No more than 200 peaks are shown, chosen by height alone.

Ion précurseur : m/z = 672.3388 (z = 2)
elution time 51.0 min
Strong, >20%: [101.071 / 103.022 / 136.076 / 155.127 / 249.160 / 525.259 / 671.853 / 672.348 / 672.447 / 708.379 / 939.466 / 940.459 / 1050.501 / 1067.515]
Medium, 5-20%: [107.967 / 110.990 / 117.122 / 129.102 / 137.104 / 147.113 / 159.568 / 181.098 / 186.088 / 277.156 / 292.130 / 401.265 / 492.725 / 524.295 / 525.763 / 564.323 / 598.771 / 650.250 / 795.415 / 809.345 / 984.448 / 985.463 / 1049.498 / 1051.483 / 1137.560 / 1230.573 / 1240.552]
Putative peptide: IYQGSSGSYFVK[+8.0142] (confidence 99%)
Molecular formula: C56[13C]6H90N12[15N]2O19
Share of listed intensity explained: 58%
Bond coverage: 8 of 11
Species: Homo sapiens
Order taken from the database: G4-S5, G7-S8, F10-V11
Peak assignments: imm Y = 136.076; a2 = 249.160; y9 = 939.466; y10-NH3 = 1050.501; imm Q = 101.071; y1 = 155.127; y10 = 1067.515; y10-H2O 2+ = 525.259; y6 = 708.379; internal-YQ = 292.130; y3 = 401.265; y10-H2O 2+ isotope = 525.763; b2 = 277.156; y11 = 1230.573; y10-H2O = 1049.498; y7 = 795.415; internal-QG = 186.088; y4 = 564.323

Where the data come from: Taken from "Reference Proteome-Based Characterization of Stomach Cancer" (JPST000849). The origin of the sample is Homo sapiens. The sample: strain: SNU-1; material: cells; health: stomach cancer; fraction: fraction 7. Enzymatic digestion was performed using trypsin. The spectra come from Q Exactive, and fragmentation was by HCD.